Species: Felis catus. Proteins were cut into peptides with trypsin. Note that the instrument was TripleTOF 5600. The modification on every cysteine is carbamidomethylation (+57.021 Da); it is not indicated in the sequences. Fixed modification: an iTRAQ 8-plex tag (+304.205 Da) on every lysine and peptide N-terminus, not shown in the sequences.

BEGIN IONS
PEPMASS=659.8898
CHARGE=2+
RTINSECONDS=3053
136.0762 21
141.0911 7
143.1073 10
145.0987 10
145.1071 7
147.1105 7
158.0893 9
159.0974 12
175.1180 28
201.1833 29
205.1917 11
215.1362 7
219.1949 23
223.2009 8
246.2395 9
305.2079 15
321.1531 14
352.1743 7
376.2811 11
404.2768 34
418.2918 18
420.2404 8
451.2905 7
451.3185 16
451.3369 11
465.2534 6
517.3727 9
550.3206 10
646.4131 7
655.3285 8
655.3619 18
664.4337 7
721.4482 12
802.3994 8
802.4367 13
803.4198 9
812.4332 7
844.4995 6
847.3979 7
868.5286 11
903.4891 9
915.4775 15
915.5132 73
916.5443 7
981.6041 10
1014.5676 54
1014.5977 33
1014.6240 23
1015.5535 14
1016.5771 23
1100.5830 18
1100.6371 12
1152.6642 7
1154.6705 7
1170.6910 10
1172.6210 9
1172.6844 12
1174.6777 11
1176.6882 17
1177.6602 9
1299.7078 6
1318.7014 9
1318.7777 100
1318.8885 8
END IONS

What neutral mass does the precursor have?
1317.765 Da, where the mass equals 2 times (m/z − 1.00728).

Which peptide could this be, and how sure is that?
1. VLFGFLYR (99%)

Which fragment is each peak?
175.1180 is y_1; 655.3619 is y_5; 802.4367 is y_6; 915.5132 is y_7; 404.2768 is b_1; 517.3727 is b_2; 664.4337 is b_3; 721.4482 is b_4; 868.5286 is b_5; 981.6041 is b_6; 158.0893 is y_1-NH3; 321.1531 is y_2-NH3; 646.4131 is b_3-H2O; 376.2811 is a_1; 1318.7777 is precursor; 465.2534 is internal LFGF; 136.0762 is Imm-Y

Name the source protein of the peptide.
CS domain-containing protein (NUDCD3, A0ABI7XQ63), residues 29 to 36.

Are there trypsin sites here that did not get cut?
Count: 0.

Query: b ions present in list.
b1, b2, b3, b4, b5 and b6.

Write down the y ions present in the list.
y1, y5, y6 and y7.